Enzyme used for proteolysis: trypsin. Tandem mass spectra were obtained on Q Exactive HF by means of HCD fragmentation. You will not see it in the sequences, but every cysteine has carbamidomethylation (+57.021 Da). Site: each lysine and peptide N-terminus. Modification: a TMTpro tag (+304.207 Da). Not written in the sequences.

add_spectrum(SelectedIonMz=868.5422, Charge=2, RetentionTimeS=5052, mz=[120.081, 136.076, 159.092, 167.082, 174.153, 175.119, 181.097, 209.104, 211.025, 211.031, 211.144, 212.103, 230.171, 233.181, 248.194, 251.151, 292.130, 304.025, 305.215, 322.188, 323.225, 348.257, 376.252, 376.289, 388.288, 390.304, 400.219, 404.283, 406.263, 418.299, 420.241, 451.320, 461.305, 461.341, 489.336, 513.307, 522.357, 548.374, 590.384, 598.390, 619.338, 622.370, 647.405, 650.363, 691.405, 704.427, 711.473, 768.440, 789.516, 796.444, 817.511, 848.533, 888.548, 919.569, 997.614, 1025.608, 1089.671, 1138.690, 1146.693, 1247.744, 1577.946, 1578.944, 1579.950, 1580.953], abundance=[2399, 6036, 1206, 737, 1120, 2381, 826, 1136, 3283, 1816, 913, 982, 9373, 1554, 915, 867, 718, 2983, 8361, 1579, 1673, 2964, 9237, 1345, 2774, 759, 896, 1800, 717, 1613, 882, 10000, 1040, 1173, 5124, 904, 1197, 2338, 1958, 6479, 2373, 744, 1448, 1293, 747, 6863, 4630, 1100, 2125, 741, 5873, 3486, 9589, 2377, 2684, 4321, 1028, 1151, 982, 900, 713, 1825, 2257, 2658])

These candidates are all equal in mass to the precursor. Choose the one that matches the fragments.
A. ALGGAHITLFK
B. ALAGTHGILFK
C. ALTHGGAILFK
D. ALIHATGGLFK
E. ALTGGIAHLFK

E fits best. Match counts for b and y ions: 9 for A, 9 for B, 11 for C, 10 for D and 18 for E.

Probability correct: 99%
Marked peaks:
m/z 120.081: immonium F
m/z 209.104: int(AH)
m/z 251.151: int(HL)
m/z 305.215: whole tag
m/z 322.188: int(IAH)
m/z 348.257: a1
m/z 376.252: b1
m/z 451.320: y1
m/z 461.341: a2
m/z 489.336: b2
m/z 513.307: b8(2+)
m/z 590.384: b3
m/z 598.390: y2
m/z 647.405: b4
m/z 704.427: b5
m/z 711.473: y3
m/z 789.516: a6
m/z 817.511: b6
m/z 848.533: y4
m/z 888.548: b7
m/z 919.569: y5
m/z 997.614: a8
m/z 1025.608: b8
m/z 1089.671: y7
m/z 1138.690: b9
m/z 1146.693: y8
m/z 1247.744: y9